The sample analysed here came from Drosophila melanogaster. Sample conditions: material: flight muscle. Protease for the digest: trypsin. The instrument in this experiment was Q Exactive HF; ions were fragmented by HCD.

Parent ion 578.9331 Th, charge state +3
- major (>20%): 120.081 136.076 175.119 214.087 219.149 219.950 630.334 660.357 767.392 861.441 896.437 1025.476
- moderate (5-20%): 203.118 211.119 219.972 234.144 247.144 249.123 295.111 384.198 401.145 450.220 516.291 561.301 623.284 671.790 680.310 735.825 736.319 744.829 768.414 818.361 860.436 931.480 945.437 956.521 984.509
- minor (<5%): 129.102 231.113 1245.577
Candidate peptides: {"VFENGYEEHNNNLR": "almost certain"}
Mass error: +1.0 ppm
Explained intensity: 60%
Observed mass: 1733.777 Da
Order taken from the database: G5-Y6, N11-L13
Peak labels: 120.081 immonium F, 136.076 immonium Y, 175.119 y1, 219.149 a2, 247.144 b2, 384.198 y6^2, 516.291 y4, 623.284 y10^2, 630.334 y5, 671.790 y11-NH3^2, 680.310 y11^2, 735.825 y12-H2O^2, 736.319 y12-NH3^2, 744.829 y12^2, 767.392 y6, 818.361 y13^2, 896.437 y7, 1025.476 y8, 1245.577 y10